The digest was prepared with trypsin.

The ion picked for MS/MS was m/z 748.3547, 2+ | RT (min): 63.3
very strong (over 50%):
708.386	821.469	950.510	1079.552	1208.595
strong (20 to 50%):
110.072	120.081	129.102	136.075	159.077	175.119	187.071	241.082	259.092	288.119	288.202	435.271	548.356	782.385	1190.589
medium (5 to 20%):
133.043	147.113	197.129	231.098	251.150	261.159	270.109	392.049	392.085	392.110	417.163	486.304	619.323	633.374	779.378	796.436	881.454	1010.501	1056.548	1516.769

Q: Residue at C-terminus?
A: R = arginine.

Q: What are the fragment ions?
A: y1 175.119, y2 288.202, y3 435.271, y4 548.356, y5 708.386, y6 821.469, y7 950.510, y8 1079.552, y9 1208.595, b2 159.077, b3 288.119, b4 417.163, y9-H2O 1190.589, b3-H2O 270.109, int(GE) 187.071, int(EE-CO) 231.098, int(EE-H2O) 241.082, int(EE) 259.092, int(IF) 261.159, imm F 120.081, imm C(cam) 133.043

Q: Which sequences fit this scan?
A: TGEEEELC[Carbamidomethyl]IFLR (90%)

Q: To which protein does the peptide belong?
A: Putative ran-binding protein (A0A5K4EA81), residues 2204 to 2215; number of other genes with the same peptide: 2.

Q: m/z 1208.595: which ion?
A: The m/z 1208.595 peak is y9, meaning the last 9 residues (EEELCIFLR), charge 1+.

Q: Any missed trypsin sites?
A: Missed cleavages: none.

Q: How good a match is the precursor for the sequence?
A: The error is -5.1 ppm, given a calculated m/z of 748.3585.